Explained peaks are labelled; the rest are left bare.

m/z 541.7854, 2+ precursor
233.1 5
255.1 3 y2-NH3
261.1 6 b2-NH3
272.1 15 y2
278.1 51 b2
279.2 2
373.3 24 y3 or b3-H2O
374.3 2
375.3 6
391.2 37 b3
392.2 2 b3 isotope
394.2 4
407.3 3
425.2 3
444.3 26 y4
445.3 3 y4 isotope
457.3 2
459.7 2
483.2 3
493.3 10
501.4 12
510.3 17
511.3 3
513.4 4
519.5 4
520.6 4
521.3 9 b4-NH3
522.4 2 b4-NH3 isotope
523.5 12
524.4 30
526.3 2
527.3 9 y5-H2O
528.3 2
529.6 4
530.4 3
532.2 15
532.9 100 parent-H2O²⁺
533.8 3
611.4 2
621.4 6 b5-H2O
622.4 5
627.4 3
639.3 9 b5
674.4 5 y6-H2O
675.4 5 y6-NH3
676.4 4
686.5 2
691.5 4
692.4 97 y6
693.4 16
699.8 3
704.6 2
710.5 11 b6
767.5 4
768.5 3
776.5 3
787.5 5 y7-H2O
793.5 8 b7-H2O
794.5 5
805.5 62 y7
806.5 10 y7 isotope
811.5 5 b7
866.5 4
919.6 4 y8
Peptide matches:
1. YNLFTATPR	99%
Modified residues: none | Molecular formula: C50H75N13O14 | Calculated mass: 1081.5556 Da | Precursor error: +0.6 ppm | Intensity explained: 70% | Cleavages seen: 6 of 8 | Protein's organism: Butyrivibrio fibrisolvens | Precursor neutral mass: 1081.556 Da | Order taken from the database: F4-T5, P8-R9

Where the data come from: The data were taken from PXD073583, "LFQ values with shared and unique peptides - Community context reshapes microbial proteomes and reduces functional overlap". Synthetic consortia of gut-derived bacteria were grown as single cultures, pairwise cultures and four-member communities in YCFA medium with wheat straw fiber or fructose as the carbon source. Proteomes of cell pellets and supernatants were profiled to test how community partners, versus carbon source, shape each species' protein abundance and functional overlap. The sample was digested using trypsin. Precursor fragmentation: CID. MS2 resolution: low (0.5 m/z tolerance).